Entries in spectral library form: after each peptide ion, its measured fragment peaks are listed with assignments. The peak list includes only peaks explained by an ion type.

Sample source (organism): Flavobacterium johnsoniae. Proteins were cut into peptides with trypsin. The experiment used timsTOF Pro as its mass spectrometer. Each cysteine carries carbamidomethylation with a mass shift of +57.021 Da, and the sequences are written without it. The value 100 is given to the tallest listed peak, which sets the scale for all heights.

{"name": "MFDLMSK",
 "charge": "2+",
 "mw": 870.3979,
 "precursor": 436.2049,
 "ms2": [[229.12, 11, "int(DL)"], [234.14, 22, "y2"], [251.12, 35, "a2"], [263.10, 9, "int(FD)"], [347.18, 4, "y3-H2O"], [365.19, 51, "y3"], [376.18, 31, "int(FDL)"], [394.14, 19, "b3"], [447.19, 2, "int(DLMS)"], [478.27, 54, "y4"], [507.23, 4, "b4"], [593.30, 100, "y5"], [723.35, 5, "y6-NH3"], [740.37, 96, "y6"]]}
Confidence: high, 99%